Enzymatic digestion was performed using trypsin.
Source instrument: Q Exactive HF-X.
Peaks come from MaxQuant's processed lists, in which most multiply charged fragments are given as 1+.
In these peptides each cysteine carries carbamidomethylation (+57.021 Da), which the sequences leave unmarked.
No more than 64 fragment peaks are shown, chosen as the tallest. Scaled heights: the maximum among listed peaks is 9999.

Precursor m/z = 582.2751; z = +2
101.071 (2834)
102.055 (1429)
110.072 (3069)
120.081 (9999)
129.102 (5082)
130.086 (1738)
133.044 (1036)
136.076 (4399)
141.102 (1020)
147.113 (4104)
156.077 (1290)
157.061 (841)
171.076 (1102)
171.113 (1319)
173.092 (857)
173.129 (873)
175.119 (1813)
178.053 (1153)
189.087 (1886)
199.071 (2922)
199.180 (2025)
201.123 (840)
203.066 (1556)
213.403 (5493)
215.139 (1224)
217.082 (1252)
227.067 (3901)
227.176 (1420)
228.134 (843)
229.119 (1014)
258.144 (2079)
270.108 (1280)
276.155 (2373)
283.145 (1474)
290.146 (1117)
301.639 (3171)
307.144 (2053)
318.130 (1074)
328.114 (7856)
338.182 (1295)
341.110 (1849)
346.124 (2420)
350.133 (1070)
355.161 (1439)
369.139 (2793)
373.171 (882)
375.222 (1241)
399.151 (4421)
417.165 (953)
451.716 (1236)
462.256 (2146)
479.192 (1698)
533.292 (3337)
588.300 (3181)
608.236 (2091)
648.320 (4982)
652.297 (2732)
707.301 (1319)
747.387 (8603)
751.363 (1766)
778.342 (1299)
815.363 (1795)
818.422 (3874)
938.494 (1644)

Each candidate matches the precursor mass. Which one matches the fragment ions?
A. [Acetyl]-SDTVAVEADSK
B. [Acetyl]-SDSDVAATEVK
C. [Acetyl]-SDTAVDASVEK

C

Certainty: confident, 99%
Annotated peaks:
102.06,a1
129.10,y1-18
130.09,y1-17
147.11,y1
217.08,a2
227.07,b2-18
258.14,y2-18
276.16,y2
318.13,a3
328.11,b3-18
346.12,b3
373.17,VDAS internal
375.22,y3
399.15,b4-18
417.17,b4
462.26,y4
533.29,y5
648.32,y6
747.39,y7
818.42,y8